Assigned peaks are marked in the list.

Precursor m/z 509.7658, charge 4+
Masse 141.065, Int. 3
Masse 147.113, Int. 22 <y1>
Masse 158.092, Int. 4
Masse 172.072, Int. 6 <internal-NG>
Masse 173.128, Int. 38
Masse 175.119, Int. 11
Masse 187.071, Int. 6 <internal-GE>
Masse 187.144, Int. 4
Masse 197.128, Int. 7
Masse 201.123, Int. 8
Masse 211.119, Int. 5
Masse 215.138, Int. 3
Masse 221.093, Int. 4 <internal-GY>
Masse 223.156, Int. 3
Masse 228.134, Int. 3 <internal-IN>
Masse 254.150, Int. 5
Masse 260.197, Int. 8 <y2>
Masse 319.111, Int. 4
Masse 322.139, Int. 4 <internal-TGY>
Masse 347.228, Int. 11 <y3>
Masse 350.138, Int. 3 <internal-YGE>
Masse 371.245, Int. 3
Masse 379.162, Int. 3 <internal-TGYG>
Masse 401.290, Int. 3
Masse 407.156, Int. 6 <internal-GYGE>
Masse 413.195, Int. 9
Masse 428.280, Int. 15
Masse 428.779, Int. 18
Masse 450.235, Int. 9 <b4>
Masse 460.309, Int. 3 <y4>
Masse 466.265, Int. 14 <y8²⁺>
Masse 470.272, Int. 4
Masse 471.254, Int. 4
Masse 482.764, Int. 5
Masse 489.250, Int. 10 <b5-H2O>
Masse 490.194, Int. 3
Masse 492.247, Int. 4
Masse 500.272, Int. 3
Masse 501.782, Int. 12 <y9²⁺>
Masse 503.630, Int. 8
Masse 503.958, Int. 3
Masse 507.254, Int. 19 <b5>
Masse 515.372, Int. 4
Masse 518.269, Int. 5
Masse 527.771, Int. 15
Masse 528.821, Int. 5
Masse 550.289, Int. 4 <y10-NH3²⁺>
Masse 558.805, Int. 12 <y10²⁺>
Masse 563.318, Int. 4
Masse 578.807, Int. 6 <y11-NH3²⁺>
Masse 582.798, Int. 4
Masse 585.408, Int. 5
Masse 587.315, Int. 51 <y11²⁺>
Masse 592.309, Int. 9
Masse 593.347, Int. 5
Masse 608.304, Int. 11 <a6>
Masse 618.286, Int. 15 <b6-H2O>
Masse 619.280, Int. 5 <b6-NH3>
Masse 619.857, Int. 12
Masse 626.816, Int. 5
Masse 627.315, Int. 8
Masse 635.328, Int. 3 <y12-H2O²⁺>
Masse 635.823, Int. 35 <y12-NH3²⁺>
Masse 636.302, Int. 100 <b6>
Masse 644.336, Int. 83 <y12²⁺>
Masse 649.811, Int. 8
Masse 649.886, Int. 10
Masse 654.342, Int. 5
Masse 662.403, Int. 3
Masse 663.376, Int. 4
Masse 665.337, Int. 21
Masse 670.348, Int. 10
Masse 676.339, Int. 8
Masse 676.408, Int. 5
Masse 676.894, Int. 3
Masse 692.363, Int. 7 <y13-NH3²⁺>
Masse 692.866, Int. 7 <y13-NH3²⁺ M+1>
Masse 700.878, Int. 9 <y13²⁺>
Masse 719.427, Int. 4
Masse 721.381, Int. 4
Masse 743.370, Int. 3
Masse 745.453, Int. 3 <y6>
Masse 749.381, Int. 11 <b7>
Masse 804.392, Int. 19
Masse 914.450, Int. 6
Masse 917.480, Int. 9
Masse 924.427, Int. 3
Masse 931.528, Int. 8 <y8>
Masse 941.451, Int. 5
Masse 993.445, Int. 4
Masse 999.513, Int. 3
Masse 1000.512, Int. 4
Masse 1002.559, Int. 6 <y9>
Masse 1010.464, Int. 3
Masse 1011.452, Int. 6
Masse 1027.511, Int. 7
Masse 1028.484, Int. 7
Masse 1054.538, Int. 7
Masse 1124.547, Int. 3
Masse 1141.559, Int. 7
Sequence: KTGYGEINGNAGEREISLK
Confidence in the match: 0.99
Modified residues: none; Chemical formula: C86H142N26O31; Calculated mass: 2035.0334 Da; Explained intensity: 54%; Cleavages seen: 13 of 18; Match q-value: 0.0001; Protein: FMR1-interacting protein NUFIP2 (Nufip2, Q5F2E7); Order taken from the database: K1-Y4, G12-E13, R14-E15
Likely co-fragmented peptide: SIFQHIQSAQSQR, charge 3, m/z 510.60; its peaks: y1 175.12, b2 201.12, y4 518.27, y6 676.34, y7 804.39, y8 917.48, y9 1054.54

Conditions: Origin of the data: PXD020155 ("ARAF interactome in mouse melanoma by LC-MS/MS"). Species of origin: Mus musculus. Sample details: strain: NRAS-mutated mouse melanoma cells; material: cultured melanoma cells; medium: HAM F-12 with 10% fetal bovine serum; extract: anti-ARAF immunoprecipitation, on-bead tryptic digest. Protein digestion was performed with trypsin. For these measurements the instrument was Q Exactive HF-X and fragmentation was done by HCD.